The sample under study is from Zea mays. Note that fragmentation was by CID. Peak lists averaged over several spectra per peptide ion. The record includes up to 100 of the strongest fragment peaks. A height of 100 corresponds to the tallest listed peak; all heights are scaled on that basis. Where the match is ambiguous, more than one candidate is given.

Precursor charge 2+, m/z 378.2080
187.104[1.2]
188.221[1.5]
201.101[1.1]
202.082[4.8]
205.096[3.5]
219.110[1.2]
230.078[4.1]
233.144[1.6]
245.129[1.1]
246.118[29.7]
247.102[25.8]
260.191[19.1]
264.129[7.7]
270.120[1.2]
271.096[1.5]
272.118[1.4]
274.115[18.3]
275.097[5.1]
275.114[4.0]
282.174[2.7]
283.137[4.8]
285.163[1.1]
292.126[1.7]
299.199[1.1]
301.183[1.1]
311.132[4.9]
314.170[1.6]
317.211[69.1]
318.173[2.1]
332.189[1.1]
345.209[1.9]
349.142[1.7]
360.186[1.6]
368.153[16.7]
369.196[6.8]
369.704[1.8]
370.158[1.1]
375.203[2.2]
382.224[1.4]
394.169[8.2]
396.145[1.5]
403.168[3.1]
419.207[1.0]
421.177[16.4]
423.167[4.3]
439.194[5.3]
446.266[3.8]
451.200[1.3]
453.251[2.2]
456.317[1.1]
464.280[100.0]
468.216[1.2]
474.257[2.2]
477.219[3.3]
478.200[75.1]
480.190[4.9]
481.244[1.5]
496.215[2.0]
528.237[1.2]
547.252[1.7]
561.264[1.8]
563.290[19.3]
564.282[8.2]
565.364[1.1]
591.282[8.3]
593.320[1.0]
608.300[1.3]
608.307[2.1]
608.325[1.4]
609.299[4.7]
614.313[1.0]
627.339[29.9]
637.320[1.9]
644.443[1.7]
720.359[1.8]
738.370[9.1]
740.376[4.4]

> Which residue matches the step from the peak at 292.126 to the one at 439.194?
The interval measures 147.068 and matches phenylalanine (F), residue mass 147.068.

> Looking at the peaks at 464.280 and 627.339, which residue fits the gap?
Gap: 163.059 | Match: tyrosine (Y) | Residue mass: 163.063

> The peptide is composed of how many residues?
The peptide has 7 residues.

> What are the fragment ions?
[(317.21, "y3"), (464.28, "y4"), (627.34, "y5"), (314.17, "y5(2+)"), (292.13, "b3"), (439.19, "b4"), (609.30, "b6"), (187.10, "y2-NH3"), (299.20, "y3-H2O"), (446.27, "y4-H2O"), (274.12, "b3-H2O"), (421.18, "b4-H2O"), (591.28, "b6-H2O"), (264.13, "a3"), (369.20, "precursor-H2O(2+)"), (369.70, "precursor-NH3(2+)"), (283.14, "internal YF-CO"), (311.13, "internal YF"), (318.17, "internal FLG"), (481.24, "internal YFLG"), (275.11, "b3-H2O isotope")]

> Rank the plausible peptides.
GAYFLGK
Confidence: 90%